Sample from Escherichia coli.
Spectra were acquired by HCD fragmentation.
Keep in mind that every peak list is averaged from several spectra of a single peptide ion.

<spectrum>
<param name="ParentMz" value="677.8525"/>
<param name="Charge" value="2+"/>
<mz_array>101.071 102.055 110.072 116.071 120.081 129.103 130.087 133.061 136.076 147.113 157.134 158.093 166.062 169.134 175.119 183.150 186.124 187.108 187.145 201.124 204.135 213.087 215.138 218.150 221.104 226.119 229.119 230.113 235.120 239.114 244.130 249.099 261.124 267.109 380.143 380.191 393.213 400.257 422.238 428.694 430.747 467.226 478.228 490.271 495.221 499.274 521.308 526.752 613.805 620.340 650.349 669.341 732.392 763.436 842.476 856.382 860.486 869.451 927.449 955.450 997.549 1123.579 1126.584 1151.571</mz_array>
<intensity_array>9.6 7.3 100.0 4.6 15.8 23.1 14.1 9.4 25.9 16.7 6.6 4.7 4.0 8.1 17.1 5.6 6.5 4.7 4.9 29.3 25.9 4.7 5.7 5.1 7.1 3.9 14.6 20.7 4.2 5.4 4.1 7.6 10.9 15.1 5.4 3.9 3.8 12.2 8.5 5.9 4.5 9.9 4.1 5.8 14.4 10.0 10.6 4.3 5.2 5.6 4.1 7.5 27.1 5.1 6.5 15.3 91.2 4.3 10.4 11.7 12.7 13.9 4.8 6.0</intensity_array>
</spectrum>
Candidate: DLEHPIEVPVGK + a sodium ion in place of a proton (+21.982 Da) (site open)
ID confidence: confident, 99%
Organism: Escherichia coli
Fragment matches: imm(E) = 102.055; imm(H) = 110.072; y1-H2O = 129.103; y1-NH3 = 130.087; y1 = 147.113; y2-H2O = 186.124; y2-NH3 = 187.108; a2 = 201.124; y2 = 204.135; b2 = 229.119; int HP = 235.120; int EH-CO = 239.114; int EH-H2O = 249.099; int EH = 267.109; int LEH = 380.191; y4 = 400.257; y8-NH3²⁺ = 422.238; b7²⁺ = 428.694; y8²⁺ = 430.747; a4 = 467.226; b8²⁺ = 478.228; y9-H2O²⁺ = 490.271; b4 = 495.221; y9²⁺ = 499.274; b9²⁺ = 526.752; y11²⁺ = 620.340; y6 = 650.349; precursor-NH3²⁺ = 669.341; y7 = 763.436; y8-H2O = 842.476; b7 = 856.382; y8 = 860.486; a8 = 927.449; b8 = 955.450; y9 = 997.549; a10 = 1123.579; y10 = 1126.584; b10 = 1151.571